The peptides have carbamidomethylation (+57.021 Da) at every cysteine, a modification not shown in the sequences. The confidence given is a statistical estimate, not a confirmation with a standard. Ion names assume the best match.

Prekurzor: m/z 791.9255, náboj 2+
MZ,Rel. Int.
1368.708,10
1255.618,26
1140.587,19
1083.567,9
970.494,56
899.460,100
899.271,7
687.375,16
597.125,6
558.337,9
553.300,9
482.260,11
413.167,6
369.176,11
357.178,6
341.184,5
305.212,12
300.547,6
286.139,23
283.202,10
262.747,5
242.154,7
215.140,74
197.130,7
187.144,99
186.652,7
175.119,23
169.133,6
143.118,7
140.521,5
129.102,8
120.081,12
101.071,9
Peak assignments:
* 175.119 = y1 +R
* 558.337 = y5
* 687.375 = y6 +E
* 899.460 = y8 +PD
* 970.494 = y9 +A
* 1083.567 = y10 +L
* 1140.587 = y11 +G
* 1255.618 = y12 +D
* 1368.708 = y13 +L
* 215.140 = b2 +TL
* 197.130 = b2-H2O
* 482.260 = b5-H2O
* 187.144 = a2
* 286.139 = int. LDG
* 357.178 = int. DGLA
* 413.167 = int. APDE
* 101.071 = imm Q
Proposed peptide: TLLDGLAPDEAAQLR
Reliability: 0.99
Lower-ranked matches: none
Mods: none
Error: +0.1 ppm
Matched intensity: 81%
Protein: ADP/GDP-polyphosphate phosphotransferase (ppk2, Q0KCB8)
Protein's organism: Cupriavidus necator
Order taken from the database: T1-L2, P8-D9, A11-L14

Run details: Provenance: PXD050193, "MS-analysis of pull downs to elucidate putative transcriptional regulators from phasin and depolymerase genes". The biological source of the sample is Cupriavidus necator H16. Sample details: strain: Re2058/pCB113 (derived from H16); material: promoter pull-down eluate from crude protein extract; medium: mineral salts medium with canola oil and urea; treatment: promoter DNA pull-down. Protein digestion was performed with trypsin. MS used: Q Exactive HF. Fragment peaks have been charge-reduced to 1+ wherever their charge could be determined.